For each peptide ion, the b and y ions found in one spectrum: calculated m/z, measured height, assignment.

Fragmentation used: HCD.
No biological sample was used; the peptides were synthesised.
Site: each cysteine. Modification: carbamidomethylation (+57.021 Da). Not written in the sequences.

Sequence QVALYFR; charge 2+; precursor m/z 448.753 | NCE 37
175.12 ... 0.42 <y1>
228.13 ... 0.03 <b2>
299.17 ... 0.01 <b3>
322.19 ... 0.22 <y2>
485.25 ... 0.64 <y3>
598.33 ... 0.34 <y4>
669.37 ... 1.00 <y5>
768.44 ... 0.09 <y6>

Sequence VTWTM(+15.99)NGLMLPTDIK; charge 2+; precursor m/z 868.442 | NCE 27
147.11 ... 0.10 <y1>
201.12 ... 0.05 <b2>
260.20 ... 0.15 <y2>
375.22 ... 0.05 <y3>
573.32 ... 1.00 <y5>
675.34 ... 0.05 <y12 2+>
686.41 ... 0.32 <y6>
768.38 ... 0.20 <y13 2+>
817.45 ... 0.20 <y7>
919.43 ... 0.07 <b8>
930.53 ... 0.05 <y8>
987.55 ... 0.17 <y9>
1050.47 ... 0.07 <b9>
1101.60 ... 0.17 <y10>
1163.56 ... 0.05 <b10>
1248.63 ... 0.10 <y11>
1349.68 ... 0.12 <y12>

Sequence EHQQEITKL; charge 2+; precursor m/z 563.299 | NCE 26
132.10 ... 0.10 <y1>
260.20 ... 0.78 <y2>
267.11 ... 0.93 <b2>
361.24 ... 0.50 <y3>
395.17 ... 0.22 <b3>
474.33 ... 0.19 <y4>
497.75 ... 0.40 <b8 2+>
498.78 ... 0.41 <y8 2+>
523.23 ... 0.16 <b4>
603.37 ... 0.16 <y5>
652.27 ... 0.39 <b5>
731.43 ... 0.39 <y6>
765.35 ... 0.69 <b6>
859.49 ... 1.00 <y7>
866.40 ... 0.64 <b7>

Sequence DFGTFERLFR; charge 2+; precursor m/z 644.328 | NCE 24
175.12 ... 0.05 <y1>
263.10 ... 0.02 <b2>
513.28 ... 0.02 <y8 2+>
586.81 ... 1.00 <y9 2+>
591.37 ... 0.04 <y4>
1113.54 ... 0.04 <b9>

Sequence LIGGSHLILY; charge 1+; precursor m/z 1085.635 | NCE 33
227.18 ... 0.03 <b2>
428.25 ... 0.02 <b5>
565.31 ... 0.87 <b6>
658.39 ... 0.03 <y5>
678.39 ... 1.00 <b7>
791.48 ... 0.45 <b8>
904.56 ... 0.14 <b9>

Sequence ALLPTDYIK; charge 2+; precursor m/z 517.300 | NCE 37
147.11 ... 0.14 <y1>
185.13 ... 1.00 <b2>
260.20 ... 0.12 <y2>
298.21 ... 0.04 <b3>
368.70 ... 0.35 <y6 2+>
423.26 ... 0.20 <y3>
425.24 ... 0.01 <y7 2+>
538.29 ... 0.16 <y4>
639.33 ... 0.27 <y5>
736.39 ... 0.93 <y6>
849.47 ... 0.17 <y7>

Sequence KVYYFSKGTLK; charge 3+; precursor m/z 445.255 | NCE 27
147.11 ... 0.34 <y1>
228.17 ... 0.05 <b2>
260.20 ... 0.05 <y2>
273.68 ... 0.03 <y5 2+>
317.20 ... 0.12 <y6 2+>
361.24 ... 0.03 <y3>
390.73 ... 0.11 <y7 2+>
391.23 ... 0.12 <b3>
418.27 ... 0.43 <y4>
472.27 ... 0.27 <y8 2+>
537.78 ... 0.08 <b9 2+>
546.36 ... 0.21 <y5>
553.80 ... 1.00 <y9 2+>
554.30 ... 0.80 <b4>
594.33 ... 0.10 <b10 2+>
603.33 ... 0.86 <y10 2+>
633.39 ... 0.51 <y6>
701.37 ... 0.11 <b5>
780.46 ... 0.47 <y7>
788.40 ... 0.10 <b6>
916.49 ... 0.02 <b7>
943.52 ... 0.37 <y8>
1106.59 ... 0.05 <y9>

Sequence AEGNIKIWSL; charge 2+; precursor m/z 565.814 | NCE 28
132.10 ... 0.52 <y1>
201.09 ... 0.86 <b2>
219.13 ... 0.95 <y2>
258.11 ... 0.12 <b3>
372.15 ... 0.19 <b4>
405.21 ... 0.16 <y3>
456.75 ... 0.05 <b8 2+>
485.24 ... 0.25 <b5>
500.27 ... 0.16 <b9 2+>
518.30 ... 0.04 <y4>
530.30 ... 0.02 <y9 2+>
613.33 ... 0.08 <b6>
646.39 ... 0.59 <y5>
726.41 ... 0.44 <b7>
759.48 ... 0.25 <y6>
873.52 ... 0.10 <y7>
912.49 ... 0.54 <b8>
930.54 ... 1.00 <y8>
999.53 ... 0.32 <b9>
1059.58 ... 0.04 <y9>

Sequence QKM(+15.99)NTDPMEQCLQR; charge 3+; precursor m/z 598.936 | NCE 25
175.12 ... 0.13 <y1>
257.16 ... 0.01 <b2>
288.65 ... 0.04 <y4 2+>
303.18 ... 0.14 <y2>
352.68 ... 0.07 <y5 2+>
367.66 ... 0.14 <b6 2+>
404.20 ... 0.01 <b3>
416.19 ... 0.11 <b7 2+>
416.26 ... 0.16 <y3>
417.20 ... 0.05 <y6 2+>
481.71 ... 0.07 <b8 2+>
482.72 ... 0.01 <y7 2+>
518.24 ... 0.01 <b4>
531.25 ... 1.00 <y8 2+>
546.23 ... 0.12 <b9 2+>
576.29 ... 0.40 <y4>
588.76 ... 0.05 <y9 2+>
610.26 ... 0.05 <b10 2+>
619.29 ... 0.03 <b5>
690.27 ... 0.02 <b11 2+>
704.35 ... 0.54 <y5>
734.31 ... 0.26 <b6>
746.82 ... 0.01 <b12 2+>
810.84 ... 0.02 <b13 2+>
831.37 ... 0.01 <b7>
833.39 ... 0.63 <y6>
833.87 ... 0.02 <y13 2+>
962.41 ... 0.05 <b8>
964.43 ... 0.14 <y7>
1061.49 ... 0.28 <y8>
1091.45 ... 0.04 <b9>
1176.51 ... 0.02 <y9>

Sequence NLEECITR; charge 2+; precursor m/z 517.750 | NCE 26
175.12 ... 0.03 <y1>
228.13 ... 0.29 <b2>
276.17 ... 0.08 <y2>
357.18 ... 0.09 <b3>
389.25 ... 0.04 <y3>
460.73 ... 0.08 <y7 2+>
486.22 ... 0.02 <b4>
549.28 ... 0.13 <y4>
678.32 ... 0.39 <y5>
807.37 ... 1.00 <y6>
920.45 ... 0.02 <y7>

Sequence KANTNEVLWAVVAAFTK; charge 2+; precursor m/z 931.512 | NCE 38
147.11 ... 0.53 <y1>
200.14 ... 0.11 <b2>
248.16 ... 1.00 <y2>
314.18 ... 0.18 <b3>
395.23 ... 0.60 <y3>
415.23 ... 0.08 <b4>
435.74 ... 0.07 <b8 2+>
466.27 ... 0.55 <y4>
528.78 ... 0.38 <b9 2+>
529.27 ... 0.21 <b5>
537.30 ... 0.54 <y5>
564.30 ... 0.57 <b10 2+>
613.83 ... 0.19 <b11 2+>
636.37 ... 0.31 <y6>
658.32 ... 0.27 <b6>
735.44 ... 0.20 <y7>
757.38 ... 0.30 <b7>
806.48 ... 0.27 <y8>
870.47 ... 0.83 <b8>
992.56 ... 0.24 <y9>
1056.55 ... 0.15 <b9>
1105.64 ... 0.18 <y10>
1127.58 ... 0.61 <b10>
1226.65 ... 0.24 <b11>